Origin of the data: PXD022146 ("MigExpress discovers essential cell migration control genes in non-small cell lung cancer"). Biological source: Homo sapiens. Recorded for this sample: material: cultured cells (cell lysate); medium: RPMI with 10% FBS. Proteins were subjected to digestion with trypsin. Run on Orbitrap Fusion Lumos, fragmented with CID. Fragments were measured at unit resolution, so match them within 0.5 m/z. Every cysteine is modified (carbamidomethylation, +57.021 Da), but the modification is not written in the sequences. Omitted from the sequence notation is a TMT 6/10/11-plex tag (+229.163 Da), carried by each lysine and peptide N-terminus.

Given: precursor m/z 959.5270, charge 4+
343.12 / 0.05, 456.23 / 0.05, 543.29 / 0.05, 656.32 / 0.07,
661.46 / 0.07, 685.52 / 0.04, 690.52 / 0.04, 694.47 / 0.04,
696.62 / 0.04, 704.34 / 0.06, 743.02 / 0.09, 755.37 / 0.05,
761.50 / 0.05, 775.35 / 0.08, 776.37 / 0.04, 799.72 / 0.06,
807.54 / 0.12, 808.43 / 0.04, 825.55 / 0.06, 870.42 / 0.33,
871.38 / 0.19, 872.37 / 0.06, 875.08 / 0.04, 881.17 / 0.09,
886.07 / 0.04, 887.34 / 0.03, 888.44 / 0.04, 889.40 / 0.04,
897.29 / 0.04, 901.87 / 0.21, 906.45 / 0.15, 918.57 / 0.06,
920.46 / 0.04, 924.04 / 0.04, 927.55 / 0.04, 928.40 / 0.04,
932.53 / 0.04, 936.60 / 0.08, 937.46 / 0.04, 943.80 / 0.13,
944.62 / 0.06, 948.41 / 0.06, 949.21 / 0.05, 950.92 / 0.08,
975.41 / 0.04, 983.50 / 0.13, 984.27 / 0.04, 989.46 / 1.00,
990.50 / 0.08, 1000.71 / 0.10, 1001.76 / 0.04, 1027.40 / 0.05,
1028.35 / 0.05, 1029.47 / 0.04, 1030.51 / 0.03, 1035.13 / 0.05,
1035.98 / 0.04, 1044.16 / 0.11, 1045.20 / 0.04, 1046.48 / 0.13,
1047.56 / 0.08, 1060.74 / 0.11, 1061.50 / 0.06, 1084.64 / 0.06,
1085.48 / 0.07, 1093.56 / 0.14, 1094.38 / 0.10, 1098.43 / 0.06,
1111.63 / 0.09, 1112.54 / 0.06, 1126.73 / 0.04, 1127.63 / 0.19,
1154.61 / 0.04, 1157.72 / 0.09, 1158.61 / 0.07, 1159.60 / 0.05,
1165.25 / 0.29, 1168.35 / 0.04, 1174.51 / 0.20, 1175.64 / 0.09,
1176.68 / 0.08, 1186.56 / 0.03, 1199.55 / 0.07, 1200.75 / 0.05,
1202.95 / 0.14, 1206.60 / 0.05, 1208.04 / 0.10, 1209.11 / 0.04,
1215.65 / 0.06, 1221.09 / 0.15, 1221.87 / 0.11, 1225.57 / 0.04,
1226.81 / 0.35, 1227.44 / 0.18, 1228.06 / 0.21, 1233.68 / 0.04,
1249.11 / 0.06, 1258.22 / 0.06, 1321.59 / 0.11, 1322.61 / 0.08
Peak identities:
ion	m/z
y7	989.46
b6	870.42
y9	1174.51
b31^3	1221.09
b19^2	1093.56
b16^2	943.80
y8	1046.48
b13^2	807.54
y10	1321.59
b18^2	1044.16
y28^3 or y18^2	1060.74
b21^2	1208.04
b17^2	1000.71
y9 iso1	1175.64
b12^2	743.02
b20^2	1157.72
y19^2	1111.63
y8 iso1	1047.56
y10 iso1	1322.61
y7 iso1	990.50
y5	775.35
b9	1085.48
b4	656.32
y4	704.34
b2	456.23
b3	543.29
b5	755.37
b1	343.12
y5 iso1	776.37
y6	888.44
y16^2	975.41
y21^2	1233.68
Likeliest peptide: LLSLVDSAGQRDETGNNSVQTVFQGTLAATKR - very high, 99%
Mods: only the fixed ones
Molecular formula: C158[13C]8H278N46[15N]2O55
Precursor error: +3.8 ppm
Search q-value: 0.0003